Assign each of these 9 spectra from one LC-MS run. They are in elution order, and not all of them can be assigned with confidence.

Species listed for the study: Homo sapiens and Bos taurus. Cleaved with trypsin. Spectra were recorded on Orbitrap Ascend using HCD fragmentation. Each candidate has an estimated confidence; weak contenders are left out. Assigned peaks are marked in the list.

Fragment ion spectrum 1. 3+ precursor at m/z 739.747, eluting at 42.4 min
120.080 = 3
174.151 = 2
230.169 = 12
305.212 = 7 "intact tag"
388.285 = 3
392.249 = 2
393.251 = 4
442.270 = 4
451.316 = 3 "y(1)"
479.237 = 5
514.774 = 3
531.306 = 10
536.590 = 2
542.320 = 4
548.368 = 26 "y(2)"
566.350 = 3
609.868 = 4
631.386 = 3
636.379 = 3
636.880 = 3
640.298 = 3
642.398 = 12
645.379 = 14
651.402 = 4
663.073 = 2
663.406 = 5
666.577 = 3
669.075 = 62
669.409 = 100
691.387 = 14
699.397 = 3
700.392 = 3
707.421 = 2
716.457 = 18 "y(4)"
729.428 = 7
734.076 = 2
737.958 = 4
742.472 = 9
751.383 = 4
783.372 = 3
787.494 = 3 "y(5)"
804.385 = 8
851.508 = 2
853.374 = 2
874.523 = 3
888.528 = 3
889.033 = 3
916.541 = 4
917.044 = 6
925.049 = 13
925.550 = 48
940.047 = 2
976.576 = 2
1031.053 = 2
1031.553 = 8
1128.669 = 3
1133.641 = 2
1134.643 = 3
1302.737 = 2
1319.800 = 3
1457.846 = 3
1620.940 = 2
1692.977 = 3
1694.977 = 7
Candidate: [+304.2071]-MPEPAK[+304.2071]S[+79.9663]APAPK[+304.2071] selected as M+1
Confidence in the match: weak

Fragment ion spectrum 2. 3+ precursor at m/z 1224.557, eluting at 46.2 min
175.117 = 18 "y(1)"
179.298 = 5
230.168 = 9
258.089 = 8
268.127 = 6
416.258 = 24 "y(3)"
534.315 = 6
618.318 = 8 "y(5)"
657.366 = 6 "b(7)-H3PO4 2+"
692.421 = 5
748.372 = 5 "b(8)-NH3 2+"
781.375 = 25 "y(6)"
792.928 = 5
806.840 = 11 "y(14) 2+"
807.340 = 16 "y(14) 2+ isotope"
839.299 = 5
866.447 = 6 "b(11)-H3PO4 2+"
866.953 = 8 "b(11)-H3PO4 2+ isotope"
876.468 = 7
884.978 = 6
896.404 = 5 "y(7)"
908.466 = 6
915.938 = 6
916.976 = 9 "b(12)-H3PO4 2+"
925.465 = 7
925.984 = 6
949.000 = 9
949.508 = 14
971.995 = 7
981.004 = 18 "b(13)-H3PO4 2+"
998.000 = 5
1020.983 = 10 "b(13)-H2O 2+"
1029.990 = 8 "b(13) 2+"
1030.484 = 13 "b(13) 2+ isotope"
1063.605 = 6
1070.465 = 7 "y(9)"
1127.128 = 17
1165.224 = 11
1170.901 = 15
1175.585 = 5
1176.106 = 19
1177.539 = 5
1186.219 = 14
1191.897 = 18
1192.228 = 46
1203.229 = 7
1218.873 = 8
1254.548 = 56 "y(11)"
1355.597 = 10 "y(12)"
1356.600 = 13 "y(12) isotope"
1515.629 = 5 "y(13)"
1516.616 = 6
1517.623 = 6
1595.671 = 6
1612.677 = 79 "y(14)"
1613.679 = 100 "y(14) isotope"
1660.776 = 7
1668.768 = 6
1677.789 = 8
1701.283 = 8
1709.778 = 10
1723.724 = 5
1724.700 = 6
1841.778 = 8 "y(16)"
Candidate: [+304.2071]-M[+15.9949]K[+304.2071]SSS[+79.9663]SVTTSETQPC[+57.0215]TPSSSDYSDLQR selected as M+1
Confidence in the match: very weak
Lower-ranked matches: [+304.2071]-M[+15.9949]K[+304.2071]SS[+79.9663]SSVTTSETQPC[+57.0215]TPSSSDYSDLQR selected as M+1 (very weak); [+304.2071]-M[+15.9949]K[+304.2071]SSSS[+79.9663]VTTSETQPC[+57.0215]TPSSSDYSDLQR selected as M+1 (very weak); [+304.2071]-M[+15.9949]K[+304.2071]S[+79.9663]SSSVTTSETQPC[+57.0215]TPSSSDYSDLQR selected as M+1 (very weak)

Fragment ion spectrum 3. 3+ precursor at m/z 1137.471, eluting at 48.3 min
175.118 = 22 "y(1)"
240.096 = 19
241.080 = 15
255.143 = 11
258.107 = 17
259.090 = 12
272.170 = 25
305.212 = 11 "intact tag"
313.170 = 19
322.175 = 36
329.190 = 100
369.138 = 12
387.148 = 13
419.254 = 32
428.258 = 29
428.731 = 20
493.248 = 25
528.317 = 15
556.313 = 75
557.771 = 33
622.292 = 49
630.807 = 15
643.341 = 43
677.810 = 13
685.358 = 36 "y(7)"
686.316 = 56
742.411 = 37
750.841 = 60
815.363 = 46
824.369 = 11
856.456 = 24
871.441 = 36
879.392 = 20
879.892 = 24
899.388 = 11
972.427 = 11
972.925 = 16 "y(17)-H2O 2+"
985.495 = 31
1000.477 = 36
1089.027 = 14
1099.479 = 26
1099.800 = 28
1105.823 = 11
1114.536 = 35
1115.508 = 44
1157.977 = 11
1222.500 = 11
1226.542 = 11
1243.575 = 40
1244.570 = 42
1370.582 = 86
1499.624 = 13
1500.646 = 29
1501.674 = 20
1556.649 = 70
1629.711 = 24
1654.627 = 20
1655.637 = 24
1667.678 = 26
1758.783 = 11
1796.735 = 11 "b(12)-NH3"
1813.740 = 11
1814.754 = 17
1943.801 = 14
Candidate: [+304.2071]-RC[+57.0215]QC[+57.0215]QGGHC[+57.0215]DLHTGRC[+57.0215]T[+79.9663]C[+57.0215]PPGLGGER
Confidence in the match: very weak
Lower-ranked matches: [+304.2071]-DS[+79.9663]TAFQS[+79.9663]IPQGAFDEAGS[+79.9663]C[+57.0215]LVEVPGQR (very weak); [+304.2071]-DST[+79.9663]AFQS[+79.9663]IPQGAFDEAGS[+79.9663]C[+57.0215]LVEVPGQR (very weak); [+304.2071]-DS[+79.9663]T[+79.9663]AFQS[+79.9663]IPQGAFDEAGSC[+57.0215]LVEVPGQR (very weak)

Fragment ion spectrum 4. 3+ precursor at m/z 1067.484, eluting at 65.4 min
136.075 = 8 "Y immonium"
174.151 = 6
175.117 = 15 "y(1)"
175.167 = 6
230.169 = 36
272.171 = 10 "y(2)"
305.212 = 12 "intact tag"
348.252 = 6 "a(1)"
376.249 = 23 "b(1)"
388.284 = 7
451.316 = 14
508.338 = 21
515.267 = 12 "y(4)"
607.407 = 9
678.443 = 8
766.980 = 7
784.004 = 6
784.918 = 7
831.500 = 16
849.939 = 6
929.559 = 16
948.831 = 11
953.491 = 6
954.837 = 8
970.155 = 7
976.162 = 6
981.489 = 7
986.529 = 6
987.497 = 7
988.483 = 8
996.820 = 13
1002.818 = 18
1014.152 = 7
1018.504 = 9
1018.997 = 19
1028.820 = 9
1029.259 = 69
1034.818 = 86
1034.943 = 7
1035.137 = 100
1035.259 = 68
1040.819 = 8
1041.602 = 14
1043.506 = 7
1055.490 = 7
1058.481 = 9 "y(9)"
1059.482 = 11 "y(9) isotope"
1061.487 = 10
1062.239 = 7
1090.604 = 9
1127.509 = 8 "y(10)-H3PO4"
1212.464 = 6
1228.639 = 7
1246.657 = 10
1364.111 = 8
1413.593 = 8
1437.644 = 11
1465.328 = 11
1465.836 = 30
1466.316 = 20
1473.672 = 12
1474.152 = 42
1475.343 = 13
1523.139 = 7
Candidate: [+304.2071]-APTK[+304.2071]ESSEEEYDS[+79.9663]GVEEEGWPR selected as M+1
Confidence in the match: very weak
Lower-ranked matches: [+304.2071]-APTK[+304.2071]ESSEEEY[+79.9663]DSGVEEEGWPR selected as M+1 (very weak)

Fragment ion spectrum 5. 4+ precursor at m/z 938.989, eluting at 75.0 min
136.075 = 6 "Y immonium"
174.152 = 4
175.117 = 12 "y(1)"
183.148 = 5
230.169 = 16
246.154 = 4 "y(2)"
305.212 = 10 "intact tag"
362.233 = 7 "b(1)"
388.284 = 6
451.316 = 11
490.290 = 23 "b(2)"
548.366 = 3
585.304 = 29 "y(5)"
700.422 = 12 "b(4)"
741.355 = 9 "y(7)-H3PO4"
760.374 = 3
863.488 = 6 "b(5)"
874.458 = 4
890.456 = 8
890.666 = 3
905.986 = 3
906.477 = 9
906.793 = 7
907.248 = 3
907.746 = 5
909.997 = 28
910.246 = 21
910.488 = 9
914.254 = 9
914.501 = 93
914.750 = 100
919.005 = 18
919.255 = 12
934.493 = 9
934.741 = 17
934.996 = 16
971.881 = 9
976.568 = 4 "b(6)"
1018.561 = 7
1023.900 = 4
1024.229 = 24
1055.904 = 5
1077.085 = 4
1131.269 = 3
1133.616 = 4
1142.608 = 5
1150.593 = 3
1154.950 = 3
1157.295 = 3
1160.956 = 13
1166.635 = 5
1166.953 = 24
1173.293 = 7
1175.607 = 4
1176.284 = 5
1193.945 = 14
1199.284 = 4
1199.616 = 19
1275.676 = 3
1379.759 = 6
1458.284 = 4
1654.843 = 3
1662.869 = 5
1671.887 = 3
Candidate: [+304.2071]-GQPIYIQFSNHK[+304.2071]ELK[+304.2071]TDSS[+79.9663]PNQAR selected as M+2
Confidence in the match: moderate
Lower-ranked matches: [+304.2071]-GQPIYIQFSNHK[+304.2071]ELK[+304.2071]TDS[+79.9663]SPNQAR selected as M+2 (very weak)

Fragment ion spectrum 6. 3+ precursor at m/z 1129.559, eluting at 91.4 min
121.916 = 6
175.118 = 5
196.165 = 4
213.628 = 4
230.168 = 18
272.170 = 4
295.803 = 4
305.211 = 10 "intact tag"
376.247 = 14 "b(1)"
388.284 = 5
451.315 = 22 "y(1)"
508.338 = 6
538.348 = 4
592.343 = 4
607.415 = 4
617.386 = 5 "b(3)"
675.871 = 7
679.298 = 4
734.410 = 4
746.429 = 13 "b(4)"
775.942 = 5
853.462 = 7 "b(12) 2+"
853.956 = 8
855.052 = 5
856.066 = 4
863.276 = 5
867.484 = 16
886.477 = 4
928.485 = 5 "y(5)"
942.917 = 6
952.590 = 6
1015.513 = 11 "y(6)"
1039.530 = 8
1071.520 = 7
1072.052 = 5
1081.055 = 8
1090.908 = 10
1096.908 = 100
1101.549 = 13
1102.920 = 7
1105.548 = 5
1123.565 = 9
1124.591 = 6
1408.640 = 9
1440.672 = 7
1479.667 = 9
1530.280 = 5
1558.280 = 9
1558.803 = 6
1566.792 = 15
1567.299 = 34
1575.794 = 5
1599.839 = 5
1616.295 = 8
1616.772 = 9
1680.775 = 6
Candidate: [+304.2071]-AQLEPLQQHLQDS[+79.9663]QQEISSMQMK[+304.2071] selected as M+1
Confidence in the match: moderate
Lower-ranked matches: [+304.2071]-AQLEPLQQHLQDSQQEIS[+79.9663]SMQMK[+304.2071] selected as M+1 (very weak)

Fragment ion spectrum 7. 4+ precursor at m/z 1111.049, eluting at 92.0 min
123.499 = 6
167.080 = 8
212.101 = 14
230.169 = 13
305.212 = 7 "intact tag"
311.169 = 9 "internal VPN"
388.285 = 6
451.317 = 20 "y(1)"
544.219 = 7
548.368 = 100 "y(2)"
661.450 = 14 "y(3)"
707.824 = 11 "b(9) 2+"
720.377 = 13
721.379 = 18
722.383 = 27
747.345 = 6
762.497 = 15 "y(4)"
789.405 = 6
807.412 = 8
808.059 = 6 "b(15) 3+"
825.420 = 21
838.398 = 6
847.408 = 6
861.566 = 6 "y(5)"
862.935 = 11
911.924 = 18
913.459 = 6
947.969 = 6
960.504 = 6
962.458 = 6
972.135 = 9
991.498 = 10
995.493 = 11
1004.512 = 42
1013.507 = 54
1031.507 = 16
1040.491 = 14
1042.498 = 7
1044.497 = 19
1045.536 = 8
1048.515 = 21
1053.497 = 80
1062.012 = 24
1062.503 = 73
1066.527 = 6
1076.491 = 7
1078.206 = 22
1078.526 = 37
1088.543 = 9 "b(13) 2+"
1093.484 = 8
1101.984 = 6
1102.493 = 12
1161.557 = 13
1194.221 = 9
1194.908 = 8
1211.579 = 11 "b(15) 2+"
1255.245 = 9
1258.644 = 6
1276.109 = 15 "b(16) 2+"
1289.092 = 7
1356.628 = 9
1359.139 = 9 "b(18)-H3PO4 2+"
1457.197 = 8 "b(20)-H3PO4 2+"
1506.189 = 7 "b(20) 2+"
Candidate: [+304.2071]-GHREEEQEDLTK[+304.2071]DMDEPS[+79.9663]PVPNVEEVTLPK[+304.2071] selected as M+1
Confidence in the match: moderate
Lower-ranked matches: [+304.2071]-GHREEEQEDLTK[+304.2071]DMDEPS[+79.9663]PVPN[+0.9840]VEEVTLPK[+304.2071] (very weak)

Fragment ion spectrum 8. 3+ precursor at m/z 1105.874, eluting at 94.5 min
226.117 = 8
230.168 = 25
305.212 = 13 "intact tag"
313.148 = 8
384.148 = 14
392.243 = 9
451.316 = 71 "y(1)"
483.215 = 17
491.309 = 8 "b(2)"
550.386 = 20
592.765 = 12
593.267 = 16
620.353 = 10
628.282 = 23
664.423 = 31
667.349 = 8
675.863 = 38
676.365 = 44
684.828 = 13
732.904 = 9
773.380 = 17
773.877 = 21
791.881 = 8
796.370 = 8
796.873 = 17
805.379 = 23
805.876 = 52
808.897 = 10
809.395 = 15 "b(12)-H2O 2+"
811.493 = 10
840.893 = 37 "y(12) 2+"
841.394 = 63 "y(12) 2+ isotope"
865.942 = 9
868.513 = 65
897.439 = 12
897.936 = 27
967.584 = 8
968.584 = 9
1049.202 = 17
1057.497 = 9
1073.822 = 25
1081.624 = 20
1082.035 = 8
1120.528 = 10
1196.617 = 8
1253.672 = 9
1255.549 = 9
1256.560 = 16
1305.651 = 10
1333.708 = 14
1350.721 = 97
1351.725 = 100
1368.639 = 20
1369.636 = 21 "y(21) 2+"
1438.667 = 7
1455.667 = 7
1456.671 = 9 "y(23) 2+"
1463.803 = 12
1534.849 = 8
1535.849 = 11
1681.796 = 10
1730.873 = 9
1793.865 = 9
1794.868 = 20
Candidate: [+304.2071]-VSSWLRDSDGLDRCSHELSECQGK[+304.2071]
Confidence in the match: weak

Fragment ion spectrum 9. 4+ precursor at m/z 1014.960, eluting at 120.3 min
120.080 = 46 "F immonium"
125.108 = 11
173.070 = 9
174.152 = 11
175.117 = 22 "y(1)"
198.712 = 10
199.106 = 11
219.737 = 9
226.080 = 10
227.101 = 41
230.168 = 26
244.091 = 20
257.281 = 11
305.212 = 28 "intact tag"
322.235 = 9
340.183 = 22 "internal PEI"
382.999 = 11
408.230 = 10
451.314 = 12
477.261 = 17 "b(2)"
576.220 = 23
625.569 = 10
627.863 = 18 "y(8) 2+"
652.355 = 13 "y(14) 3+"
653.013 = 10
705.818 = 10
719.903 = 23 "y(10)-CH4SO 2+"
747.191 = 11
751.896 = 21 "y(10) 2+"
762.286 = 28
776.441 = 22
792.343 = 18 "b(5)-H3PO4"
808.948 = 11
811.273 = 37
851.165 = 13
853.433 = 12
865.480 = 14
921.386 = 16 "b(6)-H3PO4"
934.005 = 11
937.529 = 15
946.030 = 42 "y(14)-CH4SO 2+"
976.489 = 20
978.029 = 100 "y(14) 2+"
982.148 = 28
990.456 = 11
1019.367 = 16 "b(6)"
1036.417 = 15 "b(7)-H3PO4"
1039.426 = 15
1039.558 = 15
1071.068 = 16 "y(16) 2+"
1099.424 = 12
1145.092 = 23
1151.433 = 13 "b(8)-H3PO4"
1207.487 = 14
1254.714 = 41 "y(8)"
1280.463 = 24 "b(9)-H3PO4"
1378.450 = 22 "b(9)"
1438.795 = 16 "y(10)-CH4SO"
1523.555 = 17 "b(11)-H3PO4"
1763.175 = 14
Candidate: [+304.2071]-GDMS[+79.9663]DEDDENEFFDAPEIITM[+15.9949]PENLGHK[+304.2071]R selected as M+1
Confidence in the match: strong
Explained intensity: 49%